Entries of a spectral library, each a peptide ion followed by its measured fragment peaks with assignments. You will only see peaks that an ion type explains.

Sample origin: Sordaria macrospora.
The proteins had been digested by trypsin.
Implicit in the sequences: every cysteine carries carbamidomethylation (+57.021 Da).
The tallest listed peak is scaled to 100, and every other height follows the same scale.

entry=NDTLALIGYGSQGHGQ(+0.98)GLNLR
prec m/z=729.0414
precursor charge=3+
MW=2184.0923
[175.119,30] (y1)
[230.077,57] (b2)
[285.155,19] (int. GLN)
[286.175,13] (int. TLA)
[313.114,76] (b3-H2O)
[331.124,42] (b3)
[426.196,25] (b4-H2O)
[444.204,11] (b4)
[498.219,25] (b5-NH3)
[515.245,28] (b5)
[572.348,18] (y5)
[722.847,23] (y14++)
[758.417,100] (y7)
[895.465,41] (y8)
[952.493,72] (y9)
[1080.534,12] (y10)
[1215.590,14] (b12-H2O)
[1224.602,24] (y12)
[1225.596,35] (y12 isotope)
[1387.660,24] (y13)
[1444.666,21] (y14)
[1557.760,53] (y15)
$$$$
How sure: probable

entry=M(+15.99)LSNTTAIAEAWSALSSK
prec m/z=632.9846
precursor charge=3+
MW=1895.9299
[147.112,12] (y1)
[157.133,7] (int. AI-CO)
[159.091,46] (immonium W)
[173.092,9] (int. TA)
[185.128,13] (int. AI)
[201.087,32] (int. AE)
[233.132,15] (a2)
[234.144,14] (y2)
[261.127,12] (b2)
[272.124,7] (int. AEA)
[314.169,9] (int. IAE)
[321.176,40] (y3)
[327.143,5] (int. AWS-H2O)
[345.155,5] (int. AWS)
[434.262,21] (y4)
[505.297,28] (y5)
[563.247,11] (b5)
[592.329,73] (y6)
[646.283,13] (b6-H2O)
[664.295,5] (b6)
[671.334,11] (b7-CH4SO)
[717.324,35] (b7-H2O)
[718.314,29] (b7-NH3)
[735.333,54] (b7)
[778.409,100] (y7)
[830.403,10] (b8-H2O)
[831.396,12] (b8-NH3)
[848.421,18] (b8)
[849.443,65] (y8)
[960.472,5] (y9-H2O)
[978.490,62] (y9)
[1049.525,64] (y10)
$$$$
How sure: secure

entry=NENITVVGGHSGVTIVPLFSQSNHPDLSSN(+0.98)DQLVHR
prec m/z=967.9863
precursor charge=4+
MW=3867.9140
[358.136,11] (b3)
[443.224,3] (a4)
[471.220,6] (b4)
[652.390,7] (y5)
[654.309,2] (b6-NH3)
[671.337,2] (b6)
[767.414,12] (y6)
[882.430,4] (y7)
[1021.508,2] (b10)
[1056.508,2] (y9)
[1146.564,20] (y20++)
[1169.591,5] (y10)
[1196.105,3] (y21++)
[1264.639,4] (b13)
[1347.672,11] (b14-H2O)
[1348.656,3] (b14-NH3)
[1365.672,7] (b14)
[1381.681,4] (y12)
[1460.733,4] (b15-H2O)
[1461.714,2] (b15-NH3)
[1478.736,3] (b15)
[1577.823,6] (b16)
[2081.956,16] (y18)
[2195.039,4] (y19)
[2274.081,13] (y20-H2O)
[2292.100,100] (y20)
[2605.301,11] (y23)
[2704.356,2] (y24)
[3297.601,5] (y31)
[3398.669,38] (y32)
[3511.765,9] (y33)
[3625.791,25] (y34)
$$$$
How sure: secure